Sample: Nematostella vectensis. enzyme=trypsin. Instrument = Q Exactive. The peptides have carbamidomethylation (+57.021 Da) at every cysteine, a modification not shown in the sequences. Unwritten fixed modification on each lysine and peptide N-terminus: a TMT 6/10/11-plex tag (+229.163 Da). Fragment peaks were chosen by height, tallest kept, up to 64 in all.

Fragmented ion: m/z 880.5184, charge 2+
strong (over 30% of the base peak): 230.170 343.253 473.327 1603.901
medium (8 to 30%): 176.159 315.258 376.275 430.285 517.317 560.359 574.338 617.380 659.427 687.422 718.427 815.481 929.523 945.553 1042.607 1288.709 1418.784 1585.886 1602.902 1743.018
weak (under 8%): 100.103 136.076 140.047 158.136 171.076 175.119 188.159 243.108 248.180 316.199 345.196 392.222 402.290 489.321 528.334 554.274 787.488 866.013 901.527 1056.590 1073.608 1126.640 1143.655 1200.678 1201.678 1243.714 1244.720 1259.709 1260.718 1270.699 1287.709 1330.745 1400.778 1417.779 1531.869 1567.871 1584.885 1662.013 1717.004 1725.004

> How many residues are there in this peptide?
It contains 13 residues.

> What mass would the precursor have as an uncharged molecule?
1759.022 Da [(m/z − 1.00728) × 2].

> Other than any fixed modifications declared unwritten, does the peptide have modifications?
No, there is none to report.

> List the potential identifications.
1. ISSGLQNLTGSPK (0.99)

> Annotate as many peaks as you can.
cleaved tag at 230.170 | internal QN at 243.108 | a(1) at 315.258 | b(1) at 343.253 | y(1) at 376.275 | a(2) at 402.290 | b(2) at 430.285 | y(2) at 473.327 | a(3) at 489.321 | b(3) at 517.317 | y(3) at 560.359 | b(4) at 574.338 | y(4) at 617.380 | a(5) at 659.427 | b(5) at 687.422 | y(5) at 718.427 | a(6) at 787.488 | b(6) at 815.481 | a(7) at 901.527 | b(7) at 929.523 | y(7) at 945.553 | b(8) at 1042.607 | y(8)-NH3 at 1056.590 | y(8) at 1073.608 | b(9) at 1143.655 | b(10) at 1200.678 | y(10) at 1243.714 | a(11) at 1259.709 | b(11) at 1287.709 | y(11) at 1330.745 | y(12) at 1417.779